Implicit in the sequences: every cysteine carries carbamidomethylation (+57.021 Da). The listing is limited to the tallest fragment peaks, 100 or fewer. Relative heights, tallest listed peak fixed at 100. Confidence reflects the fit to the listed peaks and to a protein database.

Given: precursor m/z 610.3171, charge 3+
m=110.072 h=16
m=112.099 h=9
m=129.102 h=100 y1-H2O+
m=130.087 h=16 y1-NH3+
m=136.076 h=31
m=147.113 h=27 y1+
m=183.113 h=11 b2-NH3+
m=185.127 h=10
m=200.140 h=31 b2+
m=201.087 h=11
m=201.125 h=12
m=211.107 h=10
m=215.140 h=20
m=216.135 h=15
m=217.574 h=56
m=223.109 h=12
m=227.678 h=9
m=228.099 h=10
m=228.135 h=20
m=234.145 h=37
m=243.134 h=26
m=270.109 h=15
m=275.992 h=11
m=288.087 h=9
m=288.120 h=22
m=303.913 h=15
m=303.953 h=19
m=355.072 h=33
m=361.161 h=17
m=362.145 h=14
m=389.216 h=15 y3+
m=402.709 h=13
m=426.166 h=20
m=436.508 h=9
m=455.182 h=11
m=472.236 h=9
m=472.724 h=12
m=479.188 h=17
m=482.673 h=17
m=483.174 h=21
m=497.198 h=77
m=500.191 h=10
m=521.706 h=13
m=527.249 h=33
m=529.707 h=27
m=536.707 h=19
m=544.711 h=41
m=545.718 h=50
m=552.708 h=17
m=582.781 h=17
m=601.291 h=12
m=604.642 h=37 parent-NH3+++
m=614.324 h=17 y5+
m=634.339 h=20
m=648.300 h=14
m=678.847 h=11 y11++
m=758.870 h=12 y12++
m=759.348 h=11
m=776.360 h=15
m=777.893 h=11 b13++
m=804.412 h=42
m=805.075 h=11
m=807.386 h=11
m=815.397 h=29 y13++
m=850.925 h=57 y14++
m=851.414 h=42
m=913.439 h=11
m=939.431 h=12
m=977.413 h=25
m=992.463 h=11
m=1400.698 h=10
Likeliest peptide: KALCSLRQEEPQNQK
Estimated confidence: high
Alternatives: none in contention
PTMs: only the fixed ones; Molecular formula: C75H129N25O26S; Calculated mass: 1827.9261 Da; Matched intensity: 25%; Cleavages seen: 8 of 14; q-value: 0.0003; From protein: Protein PML (Pml, Q60953); Protein positions: 358-372; Observed mass: 1827.929 Da; Residues whose order the peaks leave open: S5-E10, P11-Q12

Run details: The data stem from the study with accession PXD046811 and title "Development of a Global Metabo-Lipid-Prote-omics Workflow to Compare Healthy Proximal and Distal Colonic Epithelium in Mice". This one is from Mus musculus. Experimental condition: genotype: wild type; health: healthy. Digest: trypsin. Measured on Q Exactive HF-X (HCD).